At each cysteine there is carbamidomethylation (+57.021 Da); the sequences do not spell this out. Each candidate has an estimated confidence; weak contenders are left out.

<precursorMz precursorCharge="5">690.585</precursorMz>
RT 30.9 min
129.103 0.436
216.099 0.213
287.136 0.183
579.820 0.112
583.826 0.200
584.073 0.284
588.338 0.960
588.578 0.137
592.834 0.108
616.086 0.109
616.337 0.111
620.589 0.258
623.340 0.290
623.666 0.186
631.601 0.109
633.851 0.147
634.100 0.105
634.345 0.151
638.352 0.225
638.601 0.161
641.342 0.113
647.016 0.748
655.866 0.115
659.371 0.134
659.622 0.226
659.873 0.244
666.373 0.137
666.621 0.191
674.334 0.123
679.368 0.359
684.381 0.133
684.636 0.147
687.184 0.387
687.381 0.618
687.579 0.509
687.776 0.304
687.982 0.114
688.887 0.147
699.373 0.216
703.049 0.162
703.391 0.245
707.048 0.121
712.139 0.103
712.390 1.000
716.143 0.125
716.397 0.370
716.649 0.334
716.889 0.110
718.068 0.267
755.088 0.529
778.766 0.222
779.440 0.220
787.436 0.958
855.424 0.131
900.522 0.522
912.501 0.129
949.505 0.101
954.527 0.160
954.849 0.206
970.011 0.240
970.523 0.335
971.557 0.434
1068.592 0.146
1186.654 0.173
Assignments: 588.338 [y6] | 716.397 [y7 +Q] | 787.436 [y8 +A] | 900.522 [y9 +I] | 971.557 [y10 +A] | 1186.654 [y12 +SQ] | 623.340 [b15³⁺] | 970.011 [b16²⁺ +A] | 647.016 [b16³⁺] | 679.368 [b17³⁺ +P] | 712.390 [b18³⁺ +V] | 755.088 [b19³⁺ +K] | 954.527 [b25³⁺] | 129.103 [y1-H2O] | 699.373 [y7-NH3] | 855.424 [b6-NH3] | 687.184 [precursor-NH3⁵⁺] | 216.099 [int. SQ] | 287.136 [int. SQA] | 687.381 [precursor-NH3⁵⁺ iso1] | 687.579 [precursor-NH3⁵⁺ iso2] | 687.776 [precursor-NH3⁵⁺ iso3]
What it could be:
#1 [+42.0106]-MEEKRRRARVQGAWAAPVKSQAIAQPATTAK (confidence 0.90)
Elemental formula: C148H250N50O43S | Intensity explained: 58% | Bond coverage: 10 of 30 | Protein: Alpha-ketoglutarate-dependent dioxygenase alkB homolog 3 (ALKBH3, Q96Q83) | Protein positions: 1-31 | Taxon: Homo sapiens | Neutral mass: 3447.889 Da

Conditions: Taxon: Homo sapiens. For digestion, trypsin was used. Peptide fragmentation: HCD.